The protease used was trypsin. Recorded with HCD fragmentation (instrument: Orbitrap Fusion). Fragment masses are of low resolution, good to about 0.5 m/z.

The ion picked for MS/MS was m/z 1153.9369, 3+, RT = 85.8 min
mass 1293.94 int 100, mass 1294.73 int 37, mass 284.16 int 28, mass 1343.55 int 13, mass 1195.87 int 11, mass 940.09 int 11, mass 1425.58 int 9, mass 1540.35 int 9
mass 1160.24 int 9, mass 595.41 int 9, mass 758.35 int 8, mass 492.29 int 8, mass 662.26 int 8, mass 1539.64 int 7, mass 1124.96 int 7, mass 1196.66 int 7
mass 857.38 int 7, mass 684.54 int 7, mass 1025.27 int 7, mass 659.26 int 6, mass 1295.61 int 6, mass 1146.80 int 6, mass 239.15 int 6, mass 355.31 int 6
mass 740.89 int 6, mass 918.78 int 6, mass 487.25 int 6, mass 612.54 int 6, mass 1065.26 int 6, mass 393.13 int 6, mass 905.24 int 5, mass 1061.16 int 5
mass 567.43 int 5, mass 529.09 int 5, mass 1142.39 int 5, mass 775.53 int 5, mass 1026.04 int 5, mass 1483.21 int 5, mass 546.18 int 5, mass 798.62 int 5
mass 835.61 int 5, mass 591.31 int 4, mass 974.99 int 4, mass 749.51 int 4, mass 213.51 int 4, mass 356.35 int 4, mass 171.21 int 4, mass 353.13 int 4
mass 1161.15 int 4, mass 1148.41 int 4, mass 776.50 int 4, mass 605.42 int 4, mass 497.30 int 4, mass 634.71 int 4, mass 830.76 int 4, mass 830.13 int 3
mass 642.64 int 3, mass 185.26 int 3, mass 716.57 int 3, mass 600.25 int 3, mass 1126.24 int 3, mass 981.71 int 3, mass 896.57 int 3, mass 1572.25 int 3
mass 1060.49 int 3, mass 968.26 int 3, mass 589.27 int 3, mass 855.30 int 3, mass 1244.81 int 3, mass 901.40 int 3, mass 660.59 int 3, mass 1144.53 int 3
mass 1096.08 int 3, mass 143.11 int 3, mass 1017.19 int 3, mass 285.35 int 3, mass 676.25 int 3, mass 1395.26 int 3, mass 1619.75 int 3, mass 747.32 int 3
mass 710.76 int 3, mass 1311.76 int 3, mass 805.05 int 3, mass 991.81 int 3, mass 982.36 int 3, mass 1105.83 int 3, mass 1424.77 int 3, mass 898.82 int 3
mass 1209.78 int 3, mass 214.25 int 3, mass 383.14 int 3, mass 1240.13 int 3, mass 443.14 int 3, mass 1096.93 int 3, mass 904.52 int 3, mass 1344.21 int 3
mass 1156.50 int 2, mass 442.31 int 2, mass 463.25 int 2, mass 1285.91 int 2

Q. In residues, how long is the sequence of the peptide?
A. 36 residues.

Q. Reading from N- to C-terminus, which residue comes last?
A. R = arginine.

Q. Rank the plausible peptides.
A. VALVNDYVPVAAGAAGIAPDDLTPIGPSRGDASGPR, 0.99

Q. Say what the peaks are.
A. {"y5": 487.25, "y7": 659.26, "y18²⁺": 904.52, "y19²⁺": 940.09, "y21²⁺": 1025.27, "y23²⁺": 1096.08, "y25²⁺": 1160.24, "y26²⁺": 1195.87, "y28²⁺": 1293.94, "y29²⁺": 1343.55, "y30²⁺": 1424.77, "b2": 171.21, "b3": 284.16, "b4": 383.14, "b5": 497.30, "b7": 775.53, "b6-NH3": 595.41, "b7-NH3": 758.35, "a2": 143.11}

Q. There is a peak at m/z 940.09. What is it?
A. The ion observed at m/z 940.09 is y19²⁺. It represents the last 19 residues (APDDLTPIGPSRGDASGPR), charge 2+.

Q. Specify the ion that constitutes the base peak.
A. m/z 1293.94 is labelled y28²⁺, which refers to the last 28 residues (PVAAGAAGIAPDDLTPIGPSRGDASGPR), charge 2+.

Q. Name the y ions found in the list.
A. y5, y7, y18, y19, y21, y23, y25, y26, y28, y29 and y30.